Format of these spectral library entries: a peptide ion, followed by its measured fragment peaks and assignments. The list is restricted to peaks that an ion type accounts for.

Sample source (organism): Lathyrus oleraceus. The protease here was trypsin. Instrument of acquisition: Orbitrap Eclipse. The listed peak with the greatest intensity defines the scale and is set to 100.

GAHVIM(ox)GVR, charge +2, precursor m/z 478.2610
86.096	2	imm(L/I)
101.071	4	a2
110.071	82	imm(H)
112.087	1	imm(R-NH3)
129.066	1	b2
158.092	4	y1-NH3
175.119	16	y1
181.109	1	int AH-CO
209.103	6	int AH
209.140	24	int HV-CO
237.135	23	int HV
238.131	6	a3
248.115	37	b3-H2O
257.162	1	y2-NH3
266.125	96	b3
274.188	1	y2
308.173	2	int AHV
314.183	3	y3-NH3
331.210	11	y3
337.199	14	a4
347.183	1	b4-H2O
350.220	2	int HVI
365.194	28	b4
382.233	53	y7-CH4SO++
414.237	64	y7++
417.752	4	y8-CH4SO++
446.262	36	p-CH4SO++
449.752	4	y8++
469.255	2	p-H2O++
527.331	100	y5-CH4SO
561.320	2	b6-CH4SO
591.330	53	y5
618.334	1	b7-CH4SO
625.319	2	b6
626.400	90	y6-CH4SO
682.335	2	b7
690.398	45	y6
763.458	7	y7-CH4SO
827.455	3	y7
How sure: 99%

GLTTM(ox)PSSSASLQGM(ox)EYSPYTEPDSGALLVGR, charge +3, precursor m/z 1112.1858
136.076	4	imm(Y)
143.118	2	a2
157.097	2	int VG
167.082	1	int PS-H2O
175.119	2	y1
185.092	4	int PS
205.064	3	int GM(ox)
213.088	2	int PD
232.141	16	y2
233.129	9	int PY-CO
249.091	2	int TM(ox)
261.124	7	int PY
272.161	2	b3
277.085	2	int M(ox)E
316.096	2	int GM(ox)E-H2O
331.210	9	y3
334.108	4	int GM(ox)E
344.162	7	int PYT-H2O
348.156	2	int YSP
355.198	5	b4-H2O
362.173	6	int PYT
428.180	1	int PDSGA
430.196	2	int PSSSA
444.295	9	y4
456.243	2	b5-CH4SO
462.166	2	int QGM(ox)E
491.215	6	int PYTE
492.779	8	y10++
502.234	7	b5-H2O
520.245	7	b5
541.260	2	int PDSGAL
557.379	5	y5
628.415	2	y6
685.438	5	y7
686.319	2	b7-H2O
704.328	2	b7
728.878	4	y14-H2O++
737.883	11	y14++
772.469	22	y8
781.400	3	y15++
791.363	2	b8
860.385	1	b9-H2O
878.393	2	b9
887.497	6	y9
931.420	2	b10-H2O
949.432	2	b10
967.523	2	y10-NH3
984.548	100	y10
1018.454	2	b11-H2O
1036.461	2	b11
1131.528	3	b12-H2O
1149.550	2	b12
1196.619	2	y12-H2O
1213.610	2	b13-CH4SO
1214.638	26	y12
1259.585	3	b13-H2O
1277.597	5	b13
1377.701	7	y13
1399.654	2	y27-NH3++
1408.173	2	y27++
1456.745	2	y14-H2O
1474.754	48	y14
1543.785	1	y15-H2O
1561.782	15	y15
1610.719	2	b16
1724.842	3	y16
How sure: 99%

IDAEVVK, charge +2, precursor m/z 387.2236
72.081	4	imm(V)
84.044	2	imm(E-H2O)
84.081	7	imm(K-NH3)
86.096	100	imm(L/I)
102.055	2	imm(E)
129.102	13	y1-H2O
130.086	8	y1-NH3
147.113	15	y1
159.076	8	int DA-CO
171.149	2	int VV-CO
173.092	3	int AE-CO
187.071	12	int DA
199.144	1	int VV
201.087	10	int AE
201.123	11	a2
228.171	4	y2-H2O
229.118	10	b2
246.181	25	y2
298.104	2	int DAE-H2O
300.156	14	b3
316.114	46	int DAE
345.250	11	y3
399.224	1	int AEVV
415.183	26	int DAEV
456.282	1	y4-H2O
474.293	4	y4
545.329	17	y5
642.344	2	y6-H2O
660.356	34	y6
How sure: 99%

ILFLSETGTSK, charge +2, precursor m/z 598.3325
86.096	30	imm(L/I)
102.055	3	imm(E)
120.081	39	imm(F)
129.102	10	y1-H2O
147.113	3	y1
199.180	75	a2
201.123	2	int LS
227.176	42	b2
233.165	21	int LF-CO
234.145	6	y2
261.160	9	int LF
317.183	6	y3-H2O
335.193	4	y3
374.245	14	b3
392.215	8	y4
476.248	3	y9-H2O++
493.262	16	y5
622.305	12	y6
691.327	7	y7-H2O
709.337	69	y7
804.406	5	y8-H2O
822.420	46	y8
969.489	100	y9
1082.571	13	y10
How sure: 99%